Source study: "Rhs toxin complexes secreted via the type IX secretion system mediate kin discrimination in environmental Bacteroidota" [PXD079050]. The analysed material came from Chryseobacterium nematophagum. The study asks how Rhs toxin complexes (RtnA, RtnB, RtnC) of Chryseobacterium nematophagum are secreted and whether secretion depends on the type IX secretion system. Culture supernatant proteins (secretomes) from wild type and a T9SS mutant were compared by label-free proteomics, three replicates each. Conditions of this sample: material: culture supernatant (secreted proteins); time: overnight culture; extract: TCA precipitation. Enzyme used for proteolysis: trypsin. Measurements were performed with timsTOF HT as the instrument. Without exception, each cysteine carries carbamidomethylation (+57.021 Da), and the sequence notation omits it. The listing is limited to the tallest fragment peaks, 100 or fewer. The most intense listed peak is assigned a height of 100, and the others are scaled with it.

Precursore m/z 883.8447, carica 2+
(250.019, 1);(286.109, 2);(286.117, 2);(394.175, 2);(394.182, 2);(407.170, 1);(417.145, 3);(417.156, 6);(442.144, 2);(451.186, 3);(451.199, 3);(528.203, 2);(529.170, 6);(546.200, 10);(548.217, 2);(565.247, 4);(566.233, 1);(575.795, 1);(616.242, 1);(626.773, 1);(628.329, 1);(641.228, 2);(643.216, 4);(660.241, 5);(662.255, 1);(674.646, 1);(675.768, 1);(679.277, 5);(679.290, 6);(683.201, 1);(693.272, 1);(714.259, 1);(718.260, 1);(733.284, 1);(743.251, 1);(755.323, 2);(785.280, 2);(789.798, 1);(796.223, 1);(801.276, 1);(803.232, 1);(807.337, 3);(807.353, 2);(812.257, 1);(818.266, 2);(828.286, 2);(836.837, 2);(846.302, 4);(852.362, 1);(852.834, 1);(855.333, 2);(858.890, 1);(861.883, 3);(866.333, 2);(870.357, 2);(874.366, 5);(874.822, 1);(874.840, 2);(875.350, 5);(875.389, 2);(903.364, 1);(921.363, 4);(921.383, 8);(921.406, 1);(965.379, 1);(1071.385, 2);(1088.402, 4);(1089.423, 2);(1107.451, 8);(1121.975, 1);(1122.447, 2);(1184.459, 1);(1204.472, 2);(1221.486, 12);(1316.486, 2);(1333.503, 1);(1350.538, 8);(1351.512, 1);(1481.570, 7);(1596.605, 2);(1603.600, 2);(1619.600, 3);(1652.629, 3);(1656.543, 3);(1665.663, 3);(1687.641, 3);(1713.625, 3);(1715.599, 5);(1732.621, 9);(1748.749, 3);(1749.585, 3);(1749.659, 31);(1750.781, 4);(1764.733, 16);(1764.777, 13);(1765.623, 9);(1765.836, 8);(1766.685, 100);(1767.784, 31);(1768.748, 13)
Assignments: 394.175 y3, 451.199 y4, 565.247 y5, 679.277 y6, 807.337 y7, 921.383 y8, 1107.451 y10, 1221.486 y11, 1350.538 y12, 675.768 y12^2+, 1481.570 y13, 1652.629 y15, 286.117 b3, 417.156 b4, 546.200 b5, 660.241 b6, 846.302 b8, 1088.402 b10, 1316.486 b12, 548.217 y5-17, 662.255 y6-17, 903.364 y8-18, 1089.423 y10-18, 1204.472 y11-17, 1333.503 y12-17, 789.798 y14-17^2+, 529.170 b5-17, 643.216 b6-17, 828.286 b8-18, 1071.385 b10-17, 874.840 p-18^2+, 1766.685 p, 875.350 p-18^2+ 13C
Hits: {"NGNMENGENQNNGSCK": "firm"}
Formula: C64H103N25O30S2; Calculated monoisotopic mass: 1765.6744 Da; Precursor error: +0.2 ppm; Explained intensity: 48%; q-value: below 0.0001; Protein match: Type III effector (D1632_13980, A0A3M7L9J4); Taxon: Chryseobacterium nematophagum